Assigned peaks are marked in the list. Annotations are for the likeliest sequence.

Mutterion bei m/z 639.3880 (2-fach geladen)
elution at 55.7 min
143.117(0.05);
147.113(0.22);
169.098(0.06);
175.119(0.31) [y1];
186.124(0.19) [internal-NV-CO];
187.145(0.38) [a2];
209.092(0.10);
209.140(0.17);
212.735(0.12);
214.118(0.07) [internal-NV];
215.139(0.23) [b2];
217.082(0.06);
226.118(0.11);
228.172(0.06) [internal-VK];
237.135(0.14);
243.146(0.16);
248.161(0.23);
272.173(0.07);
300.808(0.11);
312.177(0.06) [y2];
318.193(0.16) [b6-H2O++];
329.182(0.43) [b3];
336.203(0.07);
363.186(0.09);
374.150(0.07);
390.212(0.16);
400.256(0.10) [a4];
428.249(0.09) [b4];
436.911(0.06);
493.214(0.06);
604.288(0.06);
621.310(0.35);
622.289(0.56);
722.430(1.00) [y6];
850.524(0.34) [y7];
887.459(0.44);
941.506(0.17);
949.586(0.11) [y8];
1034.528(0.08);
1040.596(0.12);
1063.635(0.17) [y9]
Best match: TLNVKPLVTHR
ID confidence: confident
PTMs: none
Elemental formula: C57H100N18O15
Monoisotopic mass: 1276.7616 Da
Intensity explained: 49%
Precursor neutral mass: 1276.761 Da

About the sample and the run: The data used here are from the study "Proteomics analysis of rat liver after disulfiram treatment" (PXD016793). The origin of the sample is Rattus norvegicus. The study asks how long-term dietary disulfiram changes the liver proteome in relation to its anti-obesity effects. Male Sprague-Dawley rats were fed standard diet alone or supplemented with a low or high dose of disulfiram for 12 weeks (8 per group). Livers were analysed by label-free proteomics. The proteins had been digested by trypsin. Recorded with HCD fragmentation (instrument: Q Exactive).